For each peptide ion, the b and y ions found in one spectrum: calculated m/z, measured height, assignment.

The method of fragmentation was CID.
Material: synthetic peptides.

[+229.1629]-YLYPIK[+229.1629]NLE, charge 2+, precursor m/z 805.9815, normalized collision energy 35
[366.726, 1] (y4²⁺)
[393.234, 35] (b1)
[471.795, 2] (y6²⁺)
[506.318, 50] (b2)
[553.326, 2] (y7²⁺)
[609.868, 2] (y8²⁺)
[618.891, 21] (b6²⁺)
[669.381, 62] (b3)
[675.913, 47] (b7²⁺)
[732.445, 65] (y4)
[766.434, 5] (b4)
[845.529, 6] (y5)
[879.518, 7] (b5)
[942.582, 100] (y6)
[1105.646, 45] (y7)
[1218.729, 27] (y8)

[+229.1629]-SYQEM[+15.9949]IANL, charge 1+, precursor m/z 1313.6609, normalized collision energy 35
[480.266, 6] (b2)
[608.324, 25] (b3)
[737.367, 57] (b4)
[884.402, 59] (b5)
[997.466, 100] (y8)
[1068.523, 95] (b7)
[1182.566, 95] (b8)

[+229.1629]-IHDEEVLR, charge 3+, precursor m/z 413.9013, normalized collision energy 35
[175.119, 12] (y1)
[240.660, 53] (b2²⁺)
[258.661, 1] (y4²⁺)
[288.203, 21] (y2)
[298.174, 100] (b3²⁺)
[343.254, 39] (b1)
[362.695, 64] (b4²⁺)
[380.695, 9] (y6²⁺)
[387.271, 44] (y3)
[427.216, 35] (b5²⁺)
[449.225, 6] (y7²⁺)
[476.750, 19] (b6²⁺)
[480.313, 46] (b2)
[516.314, 75] (y4)
[533.293, 5] (b7²⁺)
[595.340, 10] (b3)
[645.357, 35] (y5)
[724.383, 2] (b4)
[760.384, 24] (y6)
[853.425, 2] (b5)

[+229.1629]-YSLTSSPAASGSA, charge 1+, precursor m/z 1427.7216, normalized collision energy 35
[463.215, 3] (y6)
[480.266, 25] (b2)
[560.267, 14] (y7)
[593.350, 33] (b3)
[647.299, 3] (y8)
[694.397, 52] (b4)
[734.332, 3] (y9)
[781.429, 54] (b5)
[868.461, 100] (b6)
[948.463, 12] (y11)
[965.514, 3] (b7)
[1036.551, 42] (b8)
[1107.588, 35] (b9)
[1194.620, 19] (b10)
[1251.642, 4] (b11)
[1338.674, 7] (b12)

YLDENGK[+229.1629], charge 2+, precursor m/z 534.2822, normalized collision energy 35
[277.155, 29] (b2)
[338.695, 3] (y4²⁺)
[376.276, 39] (y1)
[392.182, 29] (b3)
[396.208, 23] (y5²⁺)
[433.297, 79] (y2)
[452.750, 16] (y6²⁺)
[521.224, 34] (b4)
[547.340, 67] (y3)
[635.267, 24] (b5)
[676.383, 34] (y4)
[692.289, 6] (b6)
[791.410, 100] (y5)
[904.494, 1] (y6)

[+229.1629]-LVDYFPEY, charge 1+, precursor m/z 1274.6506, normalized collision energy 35
[442.323, 5] (b2)
[557.350, 50] (b3)
[720.413, 45] (b4)
[867.481, 100] (b5)
[964.534, 4] (b6)
[1093.577, 24] (b7)

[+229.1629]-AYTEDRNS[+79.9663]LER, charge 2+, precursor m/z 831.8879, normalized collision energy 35
[301.207, 5] (b1)
[304.162, 2] (y2)
[417.246, 6] (y3)
[464.271, 5] (b2)
[483.248, 2] (b6²⁺)
[485.211, 2] (y7²⁺)
[540.270, 3] (b7²⁺)
[549.732, 2] (y8²⁺)
[565.318, 6] (b3)
[584.244, 7] (y4)
[600.256, 8] (y9²⁺)
[623.769, 2] (b8²⁺)
[680.311, 2] (b9²⁺)
[681.788, 4] (y10²⁺)
[694.361, 23] (b4)
[698.287, 4] (y5)
[744.832, 17] (b10²⁺)
[809.388, 100] (b5)
[854.388, 39] (y6)
[965.489, 6] (b6)
[969.415, 8] (y7)
[1079.532, 9] (b7)
[1098.458, 2] (y8)
[1199.505, 3] (y9)
[1362.569, 3] (y10)
[1488.657, 8] (b10)

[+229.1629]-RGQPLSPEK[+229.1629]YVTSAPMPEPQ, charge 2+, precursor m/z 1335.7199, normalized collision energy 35
[470.225, 4] (y4)
[571.351, 4] (b3)
[698.318, 7] (y6)
[769.355, 2] (y7)
[781.488, 6] (b5)
[807.972, 6] (b10²⁺)
[857.506, 8] (b11²⁺)
[868.520, 7] (b6)
[908.030, 6] (b12²⁺)
[951.546, 10] (b13²⁺)
[957.435, 1] (y9)
[965.573, 2] (b7)
[987.065, 22] (b14²⁺)
[1035.591, 11] (b15²⁺)
[1094.616, 13] (b8)
[1101.111, 51] (b16²⁺)
[1149.638, 4] (b17²⁺)
[1214.159, 100] (b18²⁺)
[1262.685, 8] (b19²⁺)
[1451.873, 5] (b9)
[1576.824, 5] (y12)
[1614.937, 4] (b10)
[1714.005, 8] (b11)
[1802.920, 6] (y14)
[1815.053, 3] (b12)
[1889.952, 3] (y15)
[1902.085, 4] (b13)
[1973.122, 22] (b14)

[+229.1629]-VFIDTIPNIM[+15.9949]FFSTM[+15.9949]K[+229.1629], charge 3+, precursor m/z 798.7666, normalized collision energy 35
[376.276, 10] (y1)
[429.733, 1] (y5²⁺)
[503.267, 3] (y6²⁺)
[523.311, 12] (y2)
[576.785, 3] (y7²⁺)
[589.391, 2] (b3)
[624.359, 10] (y3)
[633.327, 3] (y8²⁺)
[704.418, 3] (b4)
[711.391, 25] (y4)
[738.875, 100] (y10²⁺)
[805.466, 4] (b5)
[858.459, 13] (y5)
[918.550, 94] (b6)
[1005.528, 8] (y6)
[1129.646, 4] (b8)
[1152.563, 5] (y7)
[1242.729, 7] (b9)
[1389.765, 3] (b10)
[1476.743, 2] (y10)
[1683.902, 1] (b12)

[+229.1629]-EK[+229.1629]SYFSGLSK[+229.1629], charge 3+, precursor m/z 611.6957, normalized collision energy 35
[188.642, 2] (y1²⁺)
[359.213, 23] (b1)
[376.276, 22] (y1)
[402.255, 27] (b3²⁺)
[463.308, 75] (y2)
[483.787, 72] (b4²⁺)
[557.321, 100] (b5²⁺)
[559.308, 5] (y8²⁺)
[576.392, 23] (y3)
[600.837, 43] (b6²⁺)
[629.348, 89] (b7²⁺)
[633.413, 56] (y4)
[685.890, 67] (b8²⁺)
[716.471, 3] (b2)
[720.445, 84] (y5)
[729.406, 32] (b9²⁺)
[737.937, 52] (y9²⁺)
[803.503, 12] (b3)
[867.514, 37] (y6)
[966.566, 6] (b4)
[1030.577, 8] (y7)
[1113.635, 4] (b5)
[1117.609, 7] (y8)
[1200.667, 2] (b6)
[1257.688, 2] (b7)
[1370.772, 3] (b8)

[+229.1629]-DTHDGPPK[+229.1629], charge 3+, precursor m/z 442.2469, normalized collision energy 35
[237.168, 9] (y2²⁺)
[285.694, 88] (y3²⁺)
[292.156, 17] (b3²⁺)
[314.205, 10] (y4²⁺)
[345.197, 33] (b1)
[349.669, 77] (b4²⁺)
[371.718, 10] (y5²⁺)
[376.276, 21] (y1)
[378.180, 55] (b5²⁺)
[426.706, 80] (b6²⁺)
[446.245, 3] (b2)
[473.328, 100] (y2)
[475.232, 8] (b7²⁺)
[490.772, 46] (y7²⁺)
[570.381, 25] (y3)
[583.304, 32] (b3)
[627.403, 36] (y4)
[698.331, 12] (b4)
[742.430, 15] (y5)
[755.352, 23] (b5)

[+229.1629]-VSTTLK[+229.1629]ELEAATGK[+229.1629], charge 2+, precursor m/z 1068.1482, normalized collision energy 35
[329.239, 11] (b1)
[376.276, 41] (y1)
[416.271, 8] (b2)
[433.297, 42] (y2)
[517.318, 11] (b3)
[524.298, 3] (y8²⁺)
[534.345, 49] (y3)
[605.382, 48] (y4)
[609.379, 12] (b7²⁺)
[618.366, 21] (b4)
[665.921, 9] (b8²⁺)
[676.419, 93] (y5)
[702.927, 15] (y9²⁺)
[730.442, 37] (b9²⁺)
[731.450, 28] (b5)
[759.469, 13] (y10²⁺)
[765.961, 34] (b10²⁺)
[801.479, 24] (b11²⁺)
[805.462, 36] (y6)
[809.993, 20] (y11²⁺)
[852.003, 18] (b12²⁺)
[860.516, 34] (y12²⁺)
[880.514, 9] (b13²⁺)
[904.032, 74] (y13²⁺)
[918.546, 69] (y7)
[1047.588, 90] (y8)
[1088.708, 51] (b6)
[1217.751, 86] (b7)
[1330.835, 52] (b8)
[1404.846, 49] (y9)
[1459.877, 100] (b9)
[1517.930, 21] (y10)
[1530.914, 51] (b10)
[1601.951, 48] (b11)
[1618.978, 19] (y11)
[1702.999, 19] (b12)
[1720.026, 9] (y12)
[1760.021, 12] (b13)
[1807.058, 29] (y13)

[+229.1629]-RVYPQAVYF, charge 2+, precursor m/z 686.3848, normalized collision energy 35
[329.150, 12] (y2)
[386.271, 2] (b1)
[437.261, 13] (b5²⁺)
[472.779, 51] (b6²⁺)
[485.340, 2] (b2)
[522.314, 100] (b7²⁺)
[603.845, 89] (b8²⁺)
[648.403, 11] (b3)
[724.366, 4] (y6)
[873.514, 6] (b5)
[887.430, 1] (y7)
[944.552, 15] (b6)
[1043.620, 37] (b7)
[1206.683, 2] (b8)